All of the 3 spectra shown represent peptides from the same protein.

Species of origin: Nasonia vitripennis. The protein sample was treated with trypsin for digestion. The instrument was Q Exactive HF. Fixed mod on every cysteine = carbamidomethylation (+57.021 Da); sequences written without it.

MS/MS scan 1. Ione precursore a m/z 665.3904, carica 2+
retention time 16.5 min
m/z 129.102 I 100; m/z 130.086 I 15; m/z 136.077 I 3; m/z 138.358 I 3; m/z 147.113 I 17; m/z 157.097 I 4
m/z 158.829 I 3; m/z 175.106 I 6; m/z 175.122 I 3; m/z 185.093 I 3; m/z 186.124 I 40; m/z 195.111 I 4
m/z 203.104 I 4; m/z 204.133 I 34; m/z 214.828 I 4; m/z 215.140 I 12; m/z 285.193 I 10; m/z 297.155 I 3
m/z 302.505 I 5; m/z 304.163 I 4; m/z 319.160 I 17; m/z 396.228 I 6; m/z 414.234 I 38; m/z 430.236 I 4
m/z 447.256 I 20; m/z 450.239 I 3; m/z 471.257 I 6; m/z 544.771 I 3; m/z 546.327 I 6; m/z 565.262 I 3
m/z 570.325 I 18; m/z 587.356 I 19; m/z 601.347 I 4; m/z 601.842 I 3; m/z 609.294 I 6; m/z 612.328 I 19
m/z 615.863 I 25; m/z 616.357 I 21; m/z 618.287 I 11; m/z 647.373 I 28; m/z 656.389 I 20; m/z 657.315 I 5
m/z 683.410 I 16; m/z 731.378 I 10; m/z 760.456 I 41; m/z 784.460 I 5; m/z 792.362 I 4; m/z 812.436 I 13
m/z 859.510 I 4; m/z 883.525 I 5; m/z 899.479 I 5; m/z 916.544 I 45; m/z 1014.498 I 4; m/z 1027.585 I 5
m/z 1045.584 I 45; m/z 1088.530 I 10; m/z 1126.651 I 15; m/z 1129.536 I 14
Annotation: 129.102 a2, 1045.584 y10, 916.544 y9, 760.456 y7, 186.124 y2-H2O, 414.234 b4, 204.133 y2, 647.373 y6, 615.863 y12²⁺, 447.256 y4, 656.389 prec-H2O²⁺, 587.356 y11²⁺, 570.325 b6, 319.160 y3, 147.113 y1, 683.410 b7, 1126.651 b11, 130.086 y1-NH3, 215.140 IT internal, 285.193 b3, 546.327 y5, 471.257 b5, 396.228 b4-H2O, 1027.585 y10-H2O, 784.460 b8, 883.525 b9, 859.510 y8, 430.236 y4-NH3, 157.097 b2
Best hit: VGKEGVITVKDGK (0.99)

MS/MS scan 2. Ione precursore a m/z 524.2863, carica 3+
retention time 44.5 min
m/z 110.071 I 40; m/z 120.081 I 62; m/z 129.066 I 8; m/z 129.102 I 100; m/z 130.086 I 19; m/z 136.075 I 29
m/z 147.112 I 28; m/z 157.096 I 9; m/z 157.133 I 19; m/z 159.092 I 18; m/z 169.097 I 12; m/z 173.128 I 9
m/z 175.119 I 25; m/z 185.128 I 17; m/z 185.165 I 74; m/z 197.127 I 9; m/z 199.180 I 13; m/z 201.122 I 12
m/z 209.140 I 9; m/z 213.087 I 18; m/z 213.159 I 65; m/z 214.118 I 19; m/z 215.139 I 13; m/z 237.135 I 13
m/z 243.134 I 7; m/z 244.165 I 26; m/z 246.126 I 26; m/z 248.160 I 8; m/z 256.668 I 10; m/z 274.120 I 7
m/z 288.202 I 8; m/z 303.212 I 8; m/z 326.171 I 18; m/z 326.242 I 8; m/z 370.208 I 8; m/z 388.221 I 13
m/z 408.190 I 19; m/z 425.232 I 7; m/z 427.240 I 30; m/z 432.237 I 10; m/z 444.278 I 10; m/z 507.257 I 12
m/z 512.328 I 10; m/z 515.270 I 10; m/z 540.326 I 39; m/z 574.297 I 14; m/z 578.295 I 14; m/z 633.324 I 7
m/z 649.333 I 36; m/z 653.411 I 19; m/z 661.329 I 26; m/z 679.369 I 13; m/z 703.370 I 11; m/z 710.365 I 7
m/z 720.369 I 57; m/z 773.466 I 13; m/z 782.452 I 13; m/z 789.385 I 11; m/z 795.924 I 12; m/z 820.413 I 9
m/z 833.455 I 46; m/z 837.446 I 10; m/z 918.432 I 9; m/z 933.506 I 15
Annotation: 129.102 y1-H2O, 540.326 b5, 427.240 b4, 147.112 y1, 244.165 y2, 661.329 y6, 653.411 b6, 130.086 y1-NH3, 159.092 immonium W, 574.297 y5, 782.452 b7, 388.221 y4, 507.257 y9-H2O²⁺, 789.385 y7, 512.328 a5, 157.096 y3-H2O²⁺, 918.432 y8, 370.208 y4-H2O
Best hit: GRNVILEQSWGSPK (0.90)
Further peaks fit a co-eluting peptide: VLIAAAVCTK [z=2] - 213.159 b2, 248.160 y2, 326.242 b3, 408.190 y3, 578.295 y5, 649.333 y6, 720.369 y7, 833.455 y8

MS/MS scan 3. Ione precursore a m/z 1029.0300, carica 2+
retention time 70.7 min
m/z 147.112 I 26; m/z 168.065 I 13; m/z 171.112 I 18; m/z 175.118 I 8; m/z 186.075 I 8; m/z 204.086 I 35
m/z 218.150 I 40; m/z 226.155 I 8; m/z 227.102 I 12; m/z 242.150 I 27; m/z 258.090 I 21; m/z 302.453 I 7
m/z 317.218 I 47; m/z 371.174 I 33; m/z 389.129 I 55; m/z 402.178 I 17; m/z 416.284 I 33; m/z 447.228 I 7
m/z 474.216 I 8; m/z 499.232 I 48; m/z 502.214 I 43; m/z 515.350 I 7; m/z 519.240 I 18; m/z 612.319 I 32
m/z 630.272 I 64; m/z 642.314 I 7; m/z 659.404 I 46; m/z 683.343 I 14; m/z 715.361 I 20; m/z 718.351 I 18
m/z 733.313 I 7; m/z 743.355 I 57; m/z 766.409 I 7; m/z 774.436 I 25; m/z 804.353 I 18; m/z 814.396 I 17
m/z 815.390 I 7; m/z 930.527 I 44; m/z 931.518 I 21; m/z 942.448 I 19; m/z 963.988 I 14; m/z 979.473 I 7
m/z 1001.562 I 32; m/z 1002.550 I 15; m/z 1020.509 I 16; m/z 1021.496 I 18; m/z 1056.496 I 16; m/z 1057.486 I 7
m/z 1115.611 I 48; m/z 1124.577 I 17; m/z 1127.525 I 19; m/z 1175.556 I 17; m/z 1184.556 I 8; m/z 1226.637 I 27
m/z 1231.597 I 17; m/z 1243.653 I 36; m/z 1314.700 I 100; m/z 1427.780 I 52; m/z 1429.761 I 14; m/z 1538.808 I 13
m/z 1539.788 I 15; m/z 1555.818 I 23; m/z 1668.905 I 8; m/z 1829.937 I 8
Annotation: 1314.700 y14, 630.272 b5, 743.355 b6, 389.129 b3, 1427.780 y15, 1115.611 y12, 499.232 PCLQ internal, 317.218 y3, 659.404 y7, 930.527 y10, 502.214 b4, 218.150 y2, 1243.653 y13, 416.284 y4, 371.174 PCL internal, 1001.562 y11, 612.319 PCLQI internal, 1226.637 y13-NH3, 242.150 LQ internal, 147.112 y1, 774.436 y8, 1555.818 y16, 258.090 PC internal, 715.361 a6, 942.448 b8, 1127.525 b10, 171.112 VA internal, 402.178 CLQ internal, 814.396 b7, 1020.509 prec-NH3²⁺, 1056.496 b9, 1538.808 y16-NH3, 1668.905 y17, 474.216 a4, 1184.556 b11, 515.350 y5
Best hit: MPCLQIAQNAGVDGSVVVAK (0.98)

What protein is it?
Heat shock protein 60 (100114031, A0A7M7G1E7).

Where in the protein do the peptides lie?
GRNVILEQSWGSPK (56-69), VGKEGVITVKDGK (190-202), MPCLQIAQNAGVDGSVVVAK (471-490).

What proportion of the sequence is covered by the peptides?
The peptides include 47 of the 572 residues of the protein (8%).